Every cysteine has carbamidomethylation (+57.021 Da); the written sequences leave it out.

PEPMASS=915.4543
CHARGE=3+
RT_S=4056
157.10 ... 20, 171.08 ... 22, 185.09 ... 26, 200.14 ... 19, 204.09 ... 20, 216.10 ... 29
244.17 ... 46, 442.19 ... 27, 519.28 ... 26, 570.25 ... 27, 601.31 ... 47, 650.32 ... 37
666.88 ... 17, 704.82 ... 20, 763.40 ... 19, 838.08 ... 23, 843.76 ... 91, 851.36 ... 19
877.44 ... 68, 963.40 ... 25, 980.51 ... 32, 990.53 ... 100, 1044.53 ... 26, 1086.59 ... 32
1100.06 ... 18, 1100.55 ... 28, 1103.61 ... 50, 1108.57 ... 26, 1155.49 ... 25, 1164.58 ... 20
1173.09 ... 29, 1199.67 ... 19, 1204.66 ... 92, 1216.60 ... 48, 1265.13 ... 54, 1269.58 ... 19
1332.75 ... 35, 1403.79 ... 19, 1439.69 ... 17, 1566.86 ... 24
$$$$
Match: VDPFHNTALTIQIACLVENGDFNR, tentative, 60%; alternatively SQPDAEALLADTYSVRDTKVHENGK, doubtful, 10%
The fragments do not clearly separate these candidates.
Labelled peaks (best match):
851.36  y7

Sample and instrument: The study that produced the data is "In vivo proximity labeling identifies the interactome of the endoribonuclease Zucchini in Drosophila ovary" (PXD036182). The sample analysed here came from Drosophila melanogaster. Sample conditions: material: ovary; genotype: transgenic Zucchini-TurboID; treatment: bait: Zucchini-TurboID; extract: streptavidin-enriched biotinylated peptides. The proteins underwent trypsin digestion. Instrument and fragmentation method: Orbitrap Eclipse, HCD.